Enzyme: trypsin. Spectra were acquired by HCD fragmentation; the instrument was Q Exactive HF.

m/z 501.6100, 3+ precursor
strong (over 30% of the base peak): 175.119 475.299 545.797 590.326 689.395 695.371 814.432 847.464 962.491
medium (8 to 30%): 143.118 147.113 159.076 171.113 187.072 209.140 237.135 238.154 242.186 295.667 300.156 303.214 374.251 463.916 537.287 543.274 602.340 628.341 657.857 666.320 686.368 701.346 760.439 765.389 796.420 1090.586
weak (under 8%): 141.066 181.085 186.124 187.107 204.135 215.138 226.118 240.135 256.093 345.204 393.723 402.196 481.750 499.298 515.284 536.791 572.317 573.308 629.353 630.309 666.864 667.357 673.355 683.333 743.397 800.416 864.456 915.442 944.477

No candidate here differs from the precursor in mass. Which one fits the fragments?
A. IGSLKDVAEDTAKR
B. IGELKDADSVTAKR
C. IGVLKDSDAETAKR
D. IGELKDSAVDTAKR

D (IGELKDSAVDTAKR).

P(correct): 99%
Peak labels: int. SA-H2O 141.066, a2 143.118, int. SA 159.076, b2 171.113, y1 175.119, int. GE 187.072, y4++ 238.154, int. LK 242.186, y5++ 295.667, b3 300.156, y2 303.214, y6++ 345.204, y3 374.251, int. KDSA 402.196, y13+++ 463.916, y4 475.299, y9++ 481.750, y10-H2O++ 536.791, y10-NH3++ 537.287, y10++ 545.797, y5-H2O 572.317, y5 590.326, y11++ 602.340, y12-H2O++ 657.857, y12++ 666.864, y13-H2O++ 686.368, y6 689.395, y13++ 695.371, b7 743.397, y7 760.439, b8-H2O 796.420, b8 814.432, y8 847.464, y9-H2O 944.477, y9 962.491, y10 1090.586